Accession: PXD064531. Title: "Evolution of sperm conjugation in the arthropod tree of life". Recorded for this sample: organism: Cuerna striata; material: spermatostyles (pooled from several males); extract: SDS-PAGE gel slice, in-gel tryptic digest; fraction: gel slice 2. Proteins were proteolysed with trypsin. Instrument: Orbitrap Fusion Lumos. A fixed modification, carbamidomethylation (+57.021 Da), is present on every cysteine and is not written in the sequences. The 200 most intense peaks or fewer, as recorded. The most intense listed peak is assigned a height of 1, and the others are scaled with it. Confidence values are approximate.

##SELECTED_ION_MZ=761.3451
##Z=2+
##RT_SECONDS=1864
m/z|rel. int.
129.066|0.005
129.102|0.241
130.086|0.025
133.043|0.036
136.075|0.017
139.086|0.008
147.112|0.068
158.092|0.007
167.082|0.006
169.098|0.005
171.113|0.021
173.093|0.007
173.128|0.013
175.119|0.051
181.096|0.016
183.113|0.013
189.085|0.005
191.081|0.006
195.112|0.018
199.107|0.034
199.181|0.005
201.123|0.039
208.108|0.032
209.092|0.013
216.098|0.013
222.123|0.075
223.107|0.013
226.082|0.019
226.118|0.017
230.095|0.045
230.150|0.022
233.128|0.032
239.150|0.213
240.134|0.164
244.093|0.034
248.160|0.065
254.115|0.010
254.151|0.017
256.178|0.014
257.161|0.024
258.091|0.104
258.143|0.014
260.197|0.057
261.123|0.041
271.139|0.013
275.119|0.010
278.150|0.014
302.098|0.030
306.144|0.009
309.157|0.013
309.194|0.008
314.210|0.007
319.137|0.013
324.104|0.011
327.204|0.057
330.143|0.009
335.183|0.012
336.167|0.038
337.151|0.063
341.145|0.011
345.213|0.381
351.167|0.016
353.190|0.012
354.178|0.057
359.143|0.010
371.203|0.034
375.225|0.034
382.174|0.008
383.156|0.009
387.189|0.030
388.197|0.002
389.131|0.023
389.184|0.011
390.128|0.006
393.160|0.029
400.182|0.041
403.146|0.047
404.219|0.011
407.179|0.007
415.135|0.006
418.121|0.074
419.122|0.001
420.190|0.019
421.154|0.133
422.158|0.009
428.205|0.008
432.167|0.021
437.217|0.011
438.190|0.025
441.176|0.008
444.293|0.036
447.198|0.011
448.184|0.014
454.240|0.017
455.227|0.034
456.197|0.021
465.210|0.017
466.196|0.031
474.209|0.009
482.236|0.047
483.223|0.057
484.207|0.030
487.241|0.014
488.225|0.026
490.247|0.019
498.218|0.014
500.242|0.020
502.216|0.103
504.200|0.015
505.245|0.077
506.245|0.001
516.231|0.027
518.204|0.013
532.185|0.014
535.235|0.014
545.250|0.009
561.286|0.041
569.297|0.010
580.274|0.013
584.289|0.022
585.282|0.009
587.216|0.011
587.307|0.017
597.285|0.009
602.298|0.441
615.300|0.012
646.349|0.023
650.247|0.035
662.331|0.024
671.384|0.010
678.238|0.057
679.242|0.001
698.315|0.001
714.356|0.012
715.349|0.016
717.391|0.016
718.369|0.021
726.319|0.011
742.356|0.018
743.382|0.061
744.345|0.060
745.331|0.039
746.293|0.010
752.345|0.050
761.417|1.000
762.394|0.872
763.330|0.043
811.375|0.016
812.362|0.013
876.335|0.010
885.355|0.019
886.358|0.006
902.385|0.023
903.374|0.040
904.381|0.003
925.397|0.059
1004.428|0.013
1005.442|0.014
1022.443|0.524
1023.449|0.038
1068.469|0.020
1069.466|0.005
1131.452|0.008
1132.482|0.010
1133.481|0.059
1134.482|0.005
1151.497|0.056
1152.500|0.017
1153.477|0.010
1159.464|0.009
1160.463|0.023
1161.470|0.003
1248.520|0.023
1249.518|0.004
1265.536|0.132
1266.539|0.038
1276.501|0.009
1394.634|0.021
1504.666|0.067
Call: QKNEPYCPCPTK [0.99]
Bonds covered: 9 of 11
Order not shown by the fragments: Q1-K2, Y6-C7
Interpreted peaks:
147.112 y1
248.160 y2
345.213 y3
505.245 y4
602.298 y5
925.397 y7
1022.443 y8
1151.497 y9
1265.536 y10
257.161 b2
371.203 b3
500.242 b4
129.102 y1-H2O
130.086 y1-NH3
230.150 y2-H2O
327.204 y3-H2O
487.241 y4-H2O
488.225 y4-NH3
584.289 y5-H2O
1004.428 y8-H2O
1133.481 y9-H2O
1248.520 y10-NH3
239.150 b2-H2O
240.134 b2-NH3
353.190 b3-H2O
354.178 b3-NH3
482.236 b4-H2O
483.223 b4-NH3
580.274 b5-NH3
742.356 b6-H2O
902.385 b7-H2O
903.374 b7-NH3
1159.464 b9-H2O
1160.463 b9-NH3
752.345 precursor-H2O 2+
171.113 internal PT-CO
181.096 internal PT-H2O
199.107 internal PT
216.098 internal NE-CO
226.082 internal NE-H2O
230.095 internal CP-CO
233.128 internal PY-CO
244.093 internal NE
258.091 internal CP
261.123 internal PY
324.104 internal YC
341.145 internal NEP
418.121 internal CPC
421.154 internal PYC
518.204 internal PYCP
678.238 internal PYCPC
133.043 imm C(cam)
136.075 imm Y
419.122 internal CPC M+1
422.158 internal PYC M+1
506.245 y4 M+1
679.242 internal PYCPC M+1
904.381 b7-NH3 M+1
1023.449 y8 M+1
1134.482 y9-H2O M+1
1152.500 y9 M+1
1161.470 b9-NH3 M+1
1249.518 y10-NH3 M+1
1266.539 y10 M+1